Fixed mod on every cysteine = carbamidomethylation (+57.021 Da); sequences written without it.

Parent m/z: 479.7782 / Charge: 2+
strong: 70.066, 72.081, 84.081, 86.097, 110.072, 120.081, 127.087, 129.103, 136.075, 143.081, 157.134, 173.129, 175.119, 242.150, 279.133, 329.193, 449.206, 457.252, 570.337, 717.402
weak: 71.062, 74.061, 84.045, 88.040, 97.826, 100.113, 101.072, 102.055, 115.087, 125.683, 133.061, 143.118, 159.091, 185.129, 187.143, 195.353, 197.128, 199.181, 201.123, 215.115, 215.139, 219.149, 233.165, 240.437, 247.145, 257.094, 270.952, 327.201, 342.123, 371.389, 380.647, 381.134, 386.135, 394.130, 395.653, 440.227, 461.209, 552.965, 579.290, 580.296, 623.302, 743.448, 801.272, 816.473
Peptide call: AAVFIQPGR (99%)
Mods: none | Formula: C44H71N13O11 | Matched intensity: 54% | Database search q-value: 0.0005
Fragment annotation:
immonium P	70.066
immonium V	72.081
immonium Q-NH3	84.045
immonium L/I	86.097
immonium Q	101.072
a2	115.087
immonium F	120.081
b2	143.081
y1	175.119
y2-NH3	215.115
int. VF-CO	219.149
b3	242.150
int. VF	247.145
y3	329.193
y4-NH3	440.227
y4	457.252
y5	570.337
y6	717.402
y7	816.473

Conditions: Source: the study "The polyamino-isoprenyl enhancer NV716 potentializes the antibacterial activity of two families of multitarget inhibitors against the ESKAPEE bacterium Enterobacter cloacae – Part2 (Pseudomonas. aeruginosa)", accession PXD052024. The biological material was derived from Pseudomonas aeruginosa BWHPSA046. Target proteins of the cyclophostin/cyclipostin analog inhibitor probe CyC32yne were captured from a total lysate of Pseudomonas aeruginosa PAO1 by click-chemistry activity-based protein profiling. Probe-treated lysate was compared with a DMSO control lysate by label-free proteomics. Sample conditions: strain: PAO1; material: total cell lysate; extract: streptavidin enrichment of desthiobiotin-clicked proteins. The proteins had been digested by trypsin. Run on Q Exactive Plus. The peak lists were processed by MaxQuant, which moves fragments of known charge to their 1+ m/z.